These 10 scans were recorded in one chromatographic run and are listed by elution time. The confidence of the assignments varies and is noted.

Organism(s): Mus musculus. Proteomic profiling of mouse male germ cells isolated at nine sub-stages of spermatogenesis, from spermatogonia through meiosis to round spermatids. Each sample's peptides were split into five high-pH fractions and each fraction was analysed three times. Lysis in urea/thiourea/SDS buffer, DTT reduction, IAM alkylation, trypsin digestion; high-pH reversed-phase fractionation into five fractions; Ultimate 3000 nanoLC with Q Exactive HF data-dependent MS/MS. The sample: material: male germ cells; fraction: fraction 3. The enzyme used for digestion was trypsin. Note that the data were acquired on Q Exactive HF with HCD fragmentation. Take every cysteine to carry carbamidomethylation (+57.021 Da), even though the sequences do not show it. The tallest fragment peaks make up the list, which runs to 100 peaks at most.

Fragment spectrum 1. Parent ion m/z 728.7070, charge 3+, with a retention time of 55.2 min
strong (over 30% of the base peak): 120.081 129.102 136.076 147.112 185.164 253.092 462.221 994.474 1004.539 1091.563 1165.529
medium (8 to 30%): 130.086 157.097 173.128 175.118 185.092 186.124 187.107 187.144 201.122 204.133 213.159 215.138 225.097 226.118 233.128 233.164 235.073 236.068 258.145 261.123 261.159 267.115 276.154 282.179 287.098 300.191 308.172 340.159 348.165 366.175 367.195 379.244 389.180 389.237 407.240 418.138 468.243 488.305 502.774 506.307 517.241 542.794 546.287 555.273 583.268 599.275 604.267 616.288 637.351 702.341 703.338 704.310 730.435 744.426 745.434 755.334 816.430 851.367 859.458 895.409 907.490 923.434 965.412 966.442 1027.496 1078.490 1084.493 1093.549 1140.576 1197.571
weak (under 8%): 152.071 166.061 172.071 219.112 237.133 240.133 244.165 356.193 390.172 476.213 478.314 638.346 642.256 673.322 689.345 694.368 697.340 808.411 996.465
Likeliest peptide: LGHVVMGNN[Deamidated]AVSPYQQVIEK (95%)
Modified residues: deamidation on N9 | Calculated monoisotopic mass: 2183.1045 Da | Mass error: -2.4 ppm | Neutral mass: 2183.099 Da
Peaks accounted for: 147.112 is y1, 276.154 is y2, 389.237 is y3, 488.305 is y4, 744.426 is y6, 907.490 is y7, 1004.539 is y8, 502.774 is y8++, 1091.563 is y9, 546.287 is y9++, 308.172 is b3, 407.240 is b4, 506.307 is b5, 637.351 is b6, 694.368 is b7, 808.411 is b8, 923.434 is b9, 462.221 is b9++, 994.474 is b10, 1093.549 is b11, 129.102 is y1-H2O, 130.086 is y1-NH3, 258.145 is y2-H2O, 1027.496 is y19-NH3++, 379.244 is a4, 478.314 is a5, 287.098 is GNN[Deamidated] internal, 356.193 is QQV internal, 389.180 is PYQ internal, 418.138 is MGNN[Deamidated] internal, 476.213 is SPYQ internal, 517.241 is PYQQ internal, 136.076 is immonium Y

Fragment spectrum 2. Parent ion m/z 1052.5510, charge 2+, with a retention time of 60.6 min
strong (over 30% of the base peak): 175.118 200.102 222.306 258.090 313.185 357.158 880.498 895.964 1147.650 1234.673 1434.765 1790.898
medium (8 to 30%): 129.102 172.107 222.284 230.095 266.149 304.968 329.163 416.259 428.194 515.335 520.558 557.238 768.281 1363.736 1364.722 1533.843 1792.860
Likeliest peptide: QALPCVAESPAVHVEVLQR picked at isotope +1 (99%)
Modified residues: only the fixed ones | Calculated monoisotopic mass: 2102.0943 Da | Neutral mass: 2103.087 Da (M+1 peak)
Peaks accounted for: 175.118 is y1, 416.259 is y3, 515.335 is y4, 880.498 is y7, 1147.650 is y10, 1234.673 is y11, 1363.736 is y12, 1434.765 is y13, 1533.843 is y14, 1790.898 is y16, 895.964 is y16++, 200.102 is b2, 313.185 is b3, 172.107 is a2, 230.095 is PC-CO internal, 258.090 is PC internal, 357.158 is PCV internal, 428.194 is PCVA internal, 557.238 is PCVAE internal

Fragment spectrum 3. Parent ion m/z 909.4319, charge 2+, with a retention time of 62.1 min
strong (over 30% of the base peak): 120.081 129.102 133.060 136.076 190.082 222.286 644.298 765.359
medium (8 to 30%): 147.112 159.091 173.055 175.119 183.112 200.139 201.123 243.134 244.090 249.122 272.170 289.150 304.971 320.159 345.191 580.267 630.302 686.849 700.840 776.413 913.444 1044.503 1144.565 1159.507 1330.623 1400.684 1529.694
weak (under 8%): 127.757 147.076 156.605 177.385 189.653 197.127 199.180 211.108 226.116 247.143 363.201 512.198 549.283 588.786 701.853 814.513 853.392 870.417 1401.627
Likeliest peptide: KAYWQVHMDQLEVGN (99%)
Modified residues: none | Calculated monoisotopic mass: 1816.8567 Da | Mass error: -4.1 ppm | Neutral mass: 1816.849 Da
Peaks accounted for: 133.060 is y1, 190.082 is y2, 289.150 is y3, 200.139 is b2, 363.201 is b3, 549.283 is b4, 776.413 is b6, 1044.503 is b8, 580.267 is b9++, 644.298 is b10++, 1400.684 is b11, 700.840 is b11++, 765.359 is b12++, 173.055 is y2-NH3, 183.112 is b2-NH3, 345.191 is b3-H2O, 243.134 is LE internal, 244.090 is DQ internal, 136.076 is immonium Y, 159.091 is immonium W

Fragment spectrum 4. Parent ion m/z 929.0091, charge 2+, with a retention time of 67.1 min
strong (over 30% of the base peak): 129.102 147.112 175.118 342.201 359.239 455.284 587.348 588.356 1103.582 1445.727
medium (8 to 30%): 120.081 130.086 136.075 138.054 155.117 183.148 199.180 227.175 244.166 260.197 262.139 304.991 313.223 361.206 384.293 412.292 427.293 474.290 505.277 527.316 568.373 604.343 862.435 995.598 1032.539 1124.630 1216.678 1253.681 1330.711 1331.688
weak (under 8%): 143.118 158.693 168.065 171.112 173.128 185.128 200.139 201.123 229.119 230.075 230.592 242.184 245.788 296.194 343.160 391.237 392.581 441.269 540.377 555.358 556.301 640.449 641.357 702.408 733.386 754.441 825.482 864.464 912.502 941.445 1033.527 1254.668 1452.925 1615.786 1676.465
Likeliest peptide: KLAVN[Deamidated]NIAGIEEVNMIK (90%); or KLAVNN[Deamidated]IAGIEEVNMIK (5%)
Modified residues: deamidation on N5 | Calculated monoisotopic mass: 1856.0077 Da | Mass error: -2.2 ppm | Neutral mass: 1856.004 Da
Peaks accounted for (best match): 147.112 is y1, 260.197 is y2, 391.237 is y3, 505.277 is y4, 604.343 is y5, 733.386 is y6, 862.435 is y7, 1032.539 is y9, 1103.582 is y10, 1216.678 is y11, 1330.711 is y12, 1445.727 is y13, 242.184 is b2, 313.223 is b3, 412.292 is b4, 527.316 is b5, 641.357 is b6, 754.441 is b7, 825.482 is b8, 995.598 is b10, 1124.630 is b11, 1253.681 is b12, 129.102 is y1-H2O, 130.086 is y1-NH3, 296.194 is b3-NH3, 384.293 is a4, 343.160 is N[Deamidated]NI internal

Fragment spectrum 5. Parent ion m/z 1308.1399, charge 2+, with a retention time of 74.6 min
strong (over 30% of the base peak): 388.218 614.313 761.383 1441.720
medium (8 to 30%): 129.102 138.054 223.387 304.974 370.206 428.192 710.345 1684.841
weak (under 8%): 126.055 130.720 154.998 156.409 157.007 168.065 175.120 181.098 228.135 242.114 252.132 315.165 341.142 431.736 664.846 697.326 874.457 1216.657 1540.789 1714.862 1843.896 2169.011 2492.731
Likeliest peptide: AVGSMPTAGSAGSVPENLNLFPEPGSK picked at isotope +1 (90%)
Modified residues: none | Calculated monoisotopic mass: 2613.2745 Da | Neutral mass: 2614.265 Da (M+1 peak)
Peaks accounted for: 388.218 is y4, 614.313 is y6, 761.383 is y7, 874.457 is y8, 1441.720 is y13, 1540.789 is y14, 1684.841 is y16, 228.135 is b3, 315.165 is b4, 129.102 is y1-H2O, 370.206 is y4-H2O, 428.192 is b5-H2O, 697.326 is b8-H2O, 242.114 is PGS internal, 341.142 is PEN internal

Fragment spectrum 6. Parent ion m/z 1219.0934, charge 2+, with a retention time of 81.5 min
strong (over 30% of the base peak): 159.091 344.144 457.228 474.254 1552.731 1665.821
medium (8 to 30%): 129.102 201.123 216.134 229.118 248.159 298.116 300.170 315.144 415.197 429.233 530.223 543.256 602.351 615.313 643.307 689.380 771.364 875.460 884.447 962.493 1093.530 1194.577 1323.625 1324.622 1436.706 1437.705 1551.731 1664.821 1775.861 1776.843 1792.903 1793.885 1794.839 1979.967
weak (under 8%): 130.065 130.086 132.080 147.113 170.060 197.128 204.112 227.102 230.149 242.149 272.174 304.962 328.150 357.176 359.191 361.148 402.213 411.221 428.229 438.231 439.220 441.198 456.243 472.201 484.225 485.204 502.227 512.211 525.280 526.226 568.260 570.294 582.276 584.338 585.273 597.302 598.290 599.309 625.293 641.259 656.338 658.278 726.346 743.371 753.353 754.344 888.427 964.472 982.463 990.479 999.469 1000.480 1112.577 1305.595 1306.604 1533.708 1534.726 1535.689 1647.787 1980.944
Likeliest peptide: LDDLWQLDLETMSWSKPETK picked at isotope +2 (99%)
Modified residues: none | Calculated monoisotopic mass: 2434.1726 Da | Neutral mass: 2436.172 Da (M+2 peak)
Peaks accounted for: 147.113 is y1, 248.159 is y2, 474.254 is y4, 602.351 is y5, 689.380 is y6, 875.460 is y7, 962.493 is y8, 1093.530 is y9, 1194.577 is y10, 1323.625 is y11, 1436.706 is y12, 1551.731 is y13, 1664.821 is y14, 229.118 is b2, 344.144 is b3, 457.228 is b4, 643.307 is b5, 771.364 is b6, 884.447 is b7, 999.469 is b8, 129.102 is y1-H2O, 130.086 is y1-NH3, 230.149 is y2-H2O, 359.191 is y3-H2O, 456.243 is y4-H2O, 584.338 is y5-H2O, 1306.604 is y11-NH3, 1533.708 is y13-H2O, 1647.787 is y14-NH3, 1775.861 is y15-NH3, 888.427 is y15-NH3++, 439.220 is b4-H2O, 625.293 is b5-H2O, 753.353 is b6-H2O, 754.344 is b6-NH3, 201.123 is a2, 429.233 is a4, 615.313 is a5, 743.371 is a6, 216.134 is SK internal, 227.102 is PE internal, 242.149 is QL internal, 272.174 is LW-CO internal, 300.170 is LW internal, 315.144 is WQ internal, 328.150 is PET internal, 357.176 is QLD internal, 361.148 is SWS internal, 402.213 is WSK internal, 415.197 is DLW internal, 428.229 is LWQ internal, 530.223 is DDLW internal, 543.256 is DLWQ internal, 159.091 is immonium W, 1000.480 is b8 M+1, 1324.622 is y11 M+1, 1437.705 is y12 M+1, 1552.731 is y13 M+1, 1665.821 is y14 M+1

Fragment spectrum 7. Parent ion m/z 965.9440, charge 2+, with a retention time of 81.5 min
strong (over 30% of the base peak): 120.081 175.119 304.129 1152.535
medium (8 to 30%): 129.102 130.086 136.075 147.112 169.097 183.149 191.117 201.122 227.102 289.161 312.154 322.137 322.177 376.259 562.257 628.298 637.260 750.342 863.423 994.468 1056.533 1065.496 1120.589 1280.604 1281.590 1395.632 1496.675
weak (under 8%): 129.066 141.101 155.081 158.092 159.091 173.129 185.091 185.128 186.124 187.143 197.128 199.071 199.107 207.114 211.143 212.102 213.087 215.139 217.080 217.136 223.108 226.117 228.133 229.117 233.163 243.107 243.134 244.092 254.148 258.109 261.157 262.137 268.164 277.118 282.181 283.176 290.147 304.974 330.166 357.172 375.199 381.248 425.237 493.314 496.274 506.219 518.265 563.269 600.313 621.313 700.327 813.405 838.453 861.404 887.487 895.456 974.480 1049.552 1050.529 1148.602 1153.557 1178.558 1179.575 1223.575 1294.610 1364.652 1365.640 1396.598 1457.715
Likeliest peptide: SSFLTDGASAMLIMSEDR (99%)
Modified residues: none | Calculated monoisotopic mass: 1929.8812 Da | Mass error: -4.0 ppm | Neutral mass: 1929.873 Da
Peaks accounted for: 175.119 is y1, 290.147 is y2, 506.219 is y4, 637.260 is y5, 750.342 is y6, 863.423 is y7, 994.468 is y8, 1065.496 is y9, 1152.535 is y10, 1223.575 is y11, 1280.604 is y12, 1395.632 is y13, 1496.675 is y14, 322.137 is b3, 1294.610 is b13, 158.092 is y1-NH3, 304.129 is b3-H2O, 518.265 is b5-H2O, 129.066 is GA internal, 187.143 is LT-CO internal, 197.128 is LT-H2O internal, 199.071 is TD-H2O internal, 215.139 is LT internal, 217.080 is TD internal, 233.163 is FL-CO internal, 244.092 is DGA internal, 261.157 is FL internal, 312.154 is LTD-H2O internal, 330.166 is LTD internal, 120.081 is immonium F

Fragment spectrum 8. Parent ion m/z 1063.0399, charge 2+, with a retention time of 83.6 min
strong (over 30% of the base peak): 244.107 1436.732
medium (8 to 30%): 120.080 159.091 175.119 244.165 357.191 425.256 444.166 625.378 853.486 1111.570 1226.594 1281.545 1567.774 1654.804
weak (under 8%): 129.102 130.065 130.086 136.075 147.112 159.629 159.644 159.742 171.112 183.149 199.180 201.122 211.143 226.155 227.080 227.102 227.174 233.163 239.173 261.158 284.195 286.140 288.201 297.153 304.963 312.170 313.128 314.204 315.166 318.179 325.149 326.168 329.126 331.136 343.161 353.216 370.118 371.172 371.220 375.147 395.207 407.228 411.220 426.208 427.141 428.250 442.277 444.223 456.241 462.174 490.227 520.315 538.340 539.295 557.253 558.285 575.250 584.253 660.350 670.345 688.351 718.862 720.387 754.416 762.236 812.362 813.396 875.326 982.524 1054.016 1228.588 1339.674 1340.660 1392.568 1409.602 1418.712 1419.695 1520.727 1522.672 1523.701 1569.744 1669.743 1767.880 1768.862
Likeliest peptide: WGLLSMPIDEEVESLHLR picked at isotope +1 (99%)
Modified residues: none | Calculated monoisotopic mass: 2123.0721 Da | Neutral mass: 2124.065 Da (M+1 peak)
Peaks accounted for: 175.119 is y1, 288.201 is y2, 425.256 is y3, 538.340 is y4, 625.378 is y5, 754.416 is y6, 853.486 is y7, 982.524 is y8, 1111.570 is y9, 1226.594 is y10, 1339.674 is y11, 670.345 is y11++, 1436.732 is y12, 718.862 is y12++, 1567.774 is y13, 1654.804 is y14, 1767.880 is y15, 244.107 is b2, 357.191 is b3, 688.351 is b6, 1418.712 is y12-H2O, 1419.695 is y12-NH3, 539.295 is b5-H2O, 660.350 is a6, 1054.016 is parent-NH3++, 171.112 is GL internal, 183.149 is PI-CO internal, 199.180 is LL-CO internal, 201.122 is LS internal, 211.143 is PI internal, 227.174 is LL internal, 284.195 is GLL internal, 314.204 is LLS internal, 326.168 is PID internal, 584.253 is PIDEE internal, 159.091 is immonium W

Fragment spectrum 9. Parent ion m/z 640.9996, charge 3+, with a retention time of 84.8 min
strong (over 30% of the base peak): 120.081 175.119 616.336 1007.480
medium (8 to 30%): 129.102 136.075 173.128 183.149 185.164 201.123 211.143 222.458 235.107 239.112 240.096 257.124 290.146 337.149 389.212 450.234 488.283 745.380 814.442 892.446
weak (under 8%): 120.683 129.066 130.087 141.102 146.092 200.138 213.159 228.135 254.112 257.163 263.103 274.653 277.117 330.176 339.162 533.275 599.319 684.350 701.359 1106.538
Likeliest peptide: QQPLFSLVDFEQVVDR picked at isotope +1 (99%)
Modified residues: none | Calculated monoisotopic mass: 1918.9789 Da | Neutral mass: 1919.977 Da (M+1 peak)
Peaks accounted for: 175.119 is y1, 290.146 is y2, 389.212 is y3, 488.283 is y4, 616.336 is y5, 745.380 is y6, 892.446 is y7, 1007.480 is y8, 1106.538 is y9, 257.124 is b2, 701.359 is b6, 814.442 is b7, 599.319 is y5-NH3, 239.112 is b2-H2O, 240.096 is b2-NH3, 337.149 is b3-NH3, 450.234 is b4-NH3, 173.128 is SL-CO internal, 183.149 is PL-CO internal, 185.164 is LV-CO internal, 200.138 is QV-CO internal, 201.123 is SL internal, 211.143 is PL internal, 213.159 is LV internal, 228.135 is QV internal, 235.107 is FS internal, 263.103 is DF internal, 277.117 is FE internal, 120.081 is immonium F

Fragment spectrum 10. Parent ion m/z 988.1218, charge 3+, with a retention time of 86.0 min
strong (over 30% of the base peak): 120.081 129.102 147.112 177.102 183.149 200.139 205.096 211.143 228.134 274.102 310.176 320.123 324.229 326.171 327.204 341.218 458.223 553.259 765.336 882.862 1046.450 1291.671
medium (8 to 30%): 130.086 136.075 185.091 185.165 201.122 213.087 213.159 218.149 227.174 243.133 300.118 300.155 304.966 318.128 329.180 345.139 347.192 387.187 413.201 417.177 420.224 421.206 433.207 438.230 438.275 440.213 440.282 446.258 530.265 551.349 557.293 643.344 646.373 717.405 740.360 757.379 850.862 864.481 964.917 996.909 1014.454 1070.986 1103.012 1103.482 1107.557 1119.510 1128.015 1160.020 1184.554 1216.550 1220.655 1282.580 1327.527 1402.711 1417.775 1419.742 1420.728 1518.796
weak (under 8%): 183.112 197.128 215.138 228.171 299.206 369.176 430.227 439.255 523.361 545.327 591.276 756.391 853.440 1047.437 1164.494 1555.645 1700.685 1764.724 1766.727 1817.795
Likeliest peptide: GFDPLLNLVLDGTM[Oxidation]EYMRDPDDQYK picked at isotope +1 (55%); or GFDPLLNLVLDGTMEYM[Oxidation]RDPDDQYK picked at isotope +1 (45%)
Neutral mass: 2961.344 Da (M+1 peak)
Peaks accounted for (best match): 147.112 is y1, 310.176 is y2, 438.230 is y3, 553.259 is y4, 765.336 is y6, 1764.724 is y14, 882.862 is y14++, 996.909 is y16++, 1046.450 is y17++, 1103.012 is y18++, 1160.020 is y19++, 1216.550 is y20++, 205.096 is b2, 320.123 is b3, 417.177 is b4, 530.265 is b5, 643.344 is b6, 757.379 is b7, 129.102 is y1-H2O, 130.086 is y1-NH3, 420.224 is y3-H2O, 421.206 is y3-NH3, 850.862 is y14-CH4SO++, 964.917 is y16-CH4SO++, 1014.454 is y17-CH4SO++, 1070.986 is y18-CH4SO++, 1128.015 is y19-CH4SO++, 1184.554 is y20-CH4SO++, 740.360 is b7-NH3, 853.440 is b8-NH3, 177.102 is a2, 274.102 is DGT internal, 324.229 is PLL internal, 326.171 is DPL internal, 327.204 is NLV internal, 341.218 is LLN internal, 387.187 is LDGT internal, 439.255 is DPLL internal, 440.282 is LNLV internal, 551.349 is PLLNL internal, 120.081 is immonium F, 136.075 is immonium Y